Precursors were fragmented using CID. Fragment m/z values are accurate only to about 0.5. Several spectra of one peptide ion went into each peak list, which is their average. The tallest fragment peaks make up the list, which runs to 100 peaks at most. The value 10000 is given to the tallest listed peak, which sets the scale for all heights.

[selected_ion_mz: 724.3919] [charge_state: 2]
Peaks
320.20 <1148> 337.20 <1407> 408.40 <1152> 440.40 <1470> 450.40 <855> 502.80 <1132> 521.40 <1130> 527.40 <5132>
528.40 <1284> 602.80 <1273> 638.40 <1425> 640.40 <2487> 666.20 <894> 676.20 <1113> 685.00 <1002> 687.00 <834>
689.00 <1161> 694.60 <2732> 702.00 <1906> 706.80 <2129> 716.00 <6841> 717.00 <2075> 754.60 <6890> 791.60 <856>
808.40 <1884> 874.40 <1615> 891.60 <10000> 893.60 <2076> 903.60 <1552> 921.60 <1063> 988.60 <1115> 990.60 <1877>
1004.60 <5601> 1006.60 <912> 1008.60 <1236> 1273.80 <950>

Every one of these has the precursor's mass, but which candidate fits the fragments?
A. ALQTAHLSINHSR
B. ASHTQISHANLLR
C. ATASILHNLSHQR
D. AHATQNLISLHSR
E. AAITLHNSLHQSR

C

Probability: 99%
Fragment ions: y7 at 891.60; y6 at 754.60; y8 at 1004.60; y4 at 527.40; b7 at 694.60; y5 at 640.40; a9 at 893.60; b8 at 808.40; b10-H2O at 990.60; b9-H2O at 903.60; y3 at 440.40; y11^2 at 638.40; y4+i at 528.40; b10 at 1008.60; y12^2 at 689.00; y8^2 at 502.80; b9 at 921.60; b12 at 1273.80; b8-NH3 at 791.60